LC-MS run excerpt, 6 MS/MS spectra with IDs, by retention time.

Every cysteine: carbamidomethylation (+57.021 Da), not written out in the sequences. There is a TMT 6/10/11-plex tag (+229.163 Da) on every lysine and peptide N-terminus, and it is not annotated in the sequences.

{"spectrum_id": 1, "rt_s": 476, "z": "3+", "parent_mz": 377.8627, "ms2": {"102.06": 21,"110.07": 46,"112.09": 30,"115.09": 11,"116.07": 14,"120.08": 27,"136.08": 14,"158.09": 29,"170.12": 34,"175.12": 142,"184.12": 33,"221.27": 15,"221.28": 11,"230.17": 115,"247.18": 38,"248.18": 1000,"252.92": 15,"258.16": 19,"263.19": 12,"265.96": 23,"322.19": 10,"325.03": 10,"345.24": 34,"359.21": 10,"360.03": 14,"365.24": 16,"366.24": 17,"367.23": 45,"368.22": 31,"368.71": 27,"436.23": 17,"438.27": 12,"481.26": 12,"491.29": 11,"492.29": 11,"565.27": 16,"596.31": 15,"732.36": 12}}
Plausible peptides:
#1 HAEENFR - 99%
Modified residues: only the fixed ones | Calculated mass: 1130.5672 Da | Backbone bonds with an ion: 6 of 6 | Residues whose order the peaks leave open: none
Ions assigned: imm E = 102.06 | imm H = 110.07 | imm R-NH3 = 112.09 | imm F = 120.08 | y(1)-NH3 = 158.09 | y(1) = 175.12 | b(1) 2+ = 184.12 | tag ion = 230.17 | y(2) = 322.19 | b(1) = 367.23 | y(3) = 436.23 | b(2) = 438.27 | y(4) = 565.27

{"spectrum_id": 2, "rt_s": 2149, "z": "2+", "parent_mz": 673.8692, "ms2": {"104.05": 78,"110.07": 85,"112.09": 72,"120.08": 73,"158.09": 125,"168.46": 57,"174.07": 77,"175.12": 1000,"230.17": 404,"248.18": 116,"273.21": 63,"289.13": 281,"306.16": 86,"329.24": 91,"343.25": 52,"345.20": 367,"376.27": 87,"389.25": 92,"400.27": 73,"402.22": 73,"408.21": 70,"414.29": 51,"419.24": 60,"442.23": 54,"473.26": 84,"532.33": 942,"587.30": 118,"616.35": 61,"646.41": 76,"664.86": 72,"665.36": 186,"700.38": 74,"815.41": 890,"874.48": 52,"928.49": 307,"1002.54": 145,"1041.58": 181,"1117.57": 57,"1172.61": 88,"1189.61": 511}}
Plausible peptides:
#1 DQNLDIIMR - 99%
Modified residues: only the fixed ones | Calculated mass: 1345.7227 Da | Backbone bonds with an ion: 8 of 8 | Residues whose order the peaks leave open: none
Ions assigned: imm M = 104.05 | imm R-NH3 = 112.09 | y(1)-NH3 = 158.09 | y(1) = 175.12 | tag ion = 230.17 | y(2)-NH3 = 289.13 | y(2) = 306.16 | b(1) = 345.20 | y(3)-NH3 = 402.22 | y(3) = 419.24 | b(2) = 473.26 | y(4) = 532.33 | b(3) = 587.30 | precursor-H2O 2+ = 664.86 | precursor-NH3 2+ = 665.36 | b(4) = 700.38 | b(5) = 815.41 | y(7) = 874.48 | b(6) = 928.49 | y(8) = 1002.54 | b(7) = 1041.58 | b(8) = 1172.61

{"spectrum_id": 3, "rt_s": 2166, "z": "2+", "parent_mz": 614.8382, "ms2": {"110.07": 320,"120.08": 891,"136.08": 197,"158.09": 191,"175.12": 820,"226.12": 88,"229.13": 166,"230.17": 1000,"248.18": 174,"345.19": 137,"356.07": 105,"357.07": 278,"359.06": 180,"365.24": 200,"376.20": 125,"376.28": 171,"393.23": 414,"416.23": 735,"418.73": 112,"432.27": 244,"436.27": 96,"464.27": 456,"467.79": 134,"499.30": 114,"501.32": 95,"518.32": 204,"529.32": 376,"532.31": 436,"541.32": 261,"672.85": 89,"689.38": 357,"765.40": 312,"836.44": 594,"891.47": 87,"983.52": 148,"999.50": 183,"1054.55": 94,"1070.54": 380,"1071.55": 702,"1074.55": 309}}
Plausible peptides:
#1 YAPQFFAR - 99%
Modified residues: only the fixed ones | Calculated mass: 1227.6603 Da | Backbone bonds with an ion: 6 of 7 | Residues whose order the peaks leave open: P3-Q4
Ions assigned: imm F = 120.08 | imm Y = 136.08 | y(1)-NH3 = 158.09 | y(1) = 175.12 | internal PQ = 226.12 | y(2)-NH3 = 229.13 | tag ion = 230.17 | a(1) = 365.24 | y(3)-NH3 = 376.20 | b(1) = 393.23 | y(7) 2+ = 418.73 | a(2) = 436.27 | b(2) = 464.27 | b(4) = 689.38 | y(6) = 765.40 | b(5) = 836.44 | b(6) = 983.52 | b(7) = 1054.55

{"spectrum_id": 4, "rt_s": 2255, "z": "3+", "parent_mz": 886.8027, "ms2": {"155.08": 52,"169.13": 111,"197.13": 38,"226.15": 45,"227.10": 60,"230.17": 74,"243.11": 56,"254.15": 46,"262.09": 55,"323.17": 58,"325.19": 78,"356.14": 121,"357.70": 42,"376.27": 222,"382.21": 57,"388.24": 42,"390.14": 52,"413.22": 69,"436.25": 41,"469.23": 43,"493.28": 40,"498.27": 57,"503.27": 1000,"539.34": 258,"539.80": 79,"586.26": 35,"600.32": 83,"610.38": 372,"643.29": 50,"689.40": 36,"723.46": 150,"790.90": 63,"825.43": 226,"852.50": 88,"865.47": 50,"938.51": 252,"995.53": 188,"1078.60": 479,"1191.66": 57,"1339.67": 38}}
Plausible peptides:
#1 SADPPQIGPVQNM(ox)PEEIAYK - 99%
Modified residues: oxidation on M13 | Calculated mass: 2657.3776 Da | Backbone bonds with an ion: 14 of 19 | Residues whose order the peaks leave open: S1-A2, P5-Q6, P9-V10, N12-M13, P14-E15
Ions assigned: internal GP = 155.08 | internal PV-CO = 169.13 | internal PV = 197.13 | internal PE = 227.10 | tag ion = 230.17 | internal QN = 243.11 | internal GPV = 254.15 | internal NM(ox) = 262.09 | internal PPQ = 323.17 | internal PVQ = 325.19 | internal PEE = 356.14 | y(1) = 376.27 | internal GPVQ = 382.21 | b(2) = 388.24 | internal QNM(ox) = 390.14 | internal PPQI = 436.25 | internal PEEI = 469.23 | internal PPQIG = 493.28 | b(3) = 503.27 | y(2) = 539.34 | y(7) 2+ = 539.80 | internal PVQNM(ox) = 586.26 | b(4) = 600.32 | y(3) = 610.38 | y(4) = 723.46 | b(6) = 825.43 | y(5) = 852.50 | precursor-CH4SO 3+ = 865.47 | b(7) = 938.51 | b(8) = 995.53 | y(7) = 1078.60 | b(10) = 1191.66 | y(9) = 1339.67

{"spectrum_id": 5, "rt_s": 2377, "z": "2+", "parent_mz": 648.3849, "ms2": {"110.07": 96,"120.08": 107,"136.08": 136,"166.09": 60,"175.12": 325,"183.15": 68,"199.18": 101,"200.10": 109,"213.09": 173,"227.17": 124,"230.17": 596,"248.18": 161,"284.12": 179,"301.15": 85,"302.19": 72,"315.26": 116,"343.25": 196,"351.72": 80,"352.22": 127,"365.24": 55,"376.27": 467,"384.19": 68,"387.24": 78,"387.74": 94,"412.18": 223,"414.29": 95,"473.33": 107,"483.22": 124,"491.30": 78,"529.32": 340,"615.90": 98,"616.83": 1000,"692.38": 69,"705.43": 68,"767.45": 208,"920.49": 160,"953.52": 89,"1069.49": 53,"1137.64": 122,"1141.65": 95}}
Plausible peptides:
#1 LADYLDK - 99%
Modified residues: only the fixed ones | Calculated mass: 1294.7538 Da | Backbone bonds with an ion: 6 of 6 | Residues whose order the peaks leave open: none
Ions assigned: imm Y = 136.08 | tag ion = 230.17 | a(1) = 315.26 | b(1) = 343.25 | y(1) = 376.27 | b(2) = 414.29 | y(2) = 491.30 | b(3) = 529.32 | b(4) = 692.38 | y(4) = 767.45 | b(6) = 920.49 | y(6) = 953.52

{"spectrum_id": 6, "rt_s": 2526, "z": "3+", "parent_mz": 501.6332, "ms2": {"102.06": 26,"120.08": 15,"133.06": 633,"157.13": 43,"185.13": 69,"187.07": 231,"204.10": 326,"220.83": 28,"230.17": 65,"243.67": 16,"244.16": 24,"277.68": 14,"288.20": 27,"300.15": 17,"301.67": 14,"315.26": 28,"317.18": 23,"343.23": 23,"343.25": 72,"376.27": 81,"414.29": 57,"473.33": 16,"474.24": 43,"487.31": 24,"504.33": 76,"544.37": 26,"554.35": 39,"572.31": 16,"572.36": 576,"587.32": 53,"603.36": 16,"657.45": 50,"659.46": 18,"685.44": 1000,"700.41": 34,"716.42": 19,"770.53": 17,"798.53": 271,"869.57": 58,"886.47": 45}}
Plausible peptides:
#1 EDILEGLQK - 90%
Modified residues: only the fixed ones | Calculated mass: 1501.8758 Da | Backbone bonds with an ion: 6 of 8 | Residues whose order the peaks leave open: E1-D2, E5-G6
Ions assigned: imm E = 102.06 | tag ion = 230.17 | y(2)-NH3 2+ = 244.16 | y(1) = 376.27 | b(2) = 474.24 | y(2)-NH3 = 487.31 | y(2) = 504.33 | b(3) = 587.32 | b(4) = 700.41 | b(6) = 886.47

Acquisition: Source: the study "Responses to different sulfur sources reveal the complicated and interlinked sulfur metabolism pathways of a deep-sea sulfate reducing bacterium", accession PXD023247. The sample was sourced from Oceanidesulfovibrio marinus. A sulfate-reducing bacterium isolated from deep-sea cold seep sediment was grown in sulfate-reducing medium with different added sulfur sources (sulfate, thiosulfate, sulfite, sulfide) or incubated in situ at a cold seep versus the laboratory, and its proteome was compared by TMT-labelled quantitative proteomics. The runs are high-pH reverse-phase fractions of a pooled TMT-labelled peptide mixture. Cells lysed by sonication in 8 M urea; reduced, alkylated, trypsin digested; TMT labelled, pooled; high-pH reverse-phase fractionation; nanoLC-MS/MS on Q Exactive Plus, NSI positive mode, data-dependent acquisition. Sample conditions: run type: fraction series; strain: CS1; material: cells. The proteins had been digested by trypsin. These are HCD spectra acquired on Q Exactive Plus.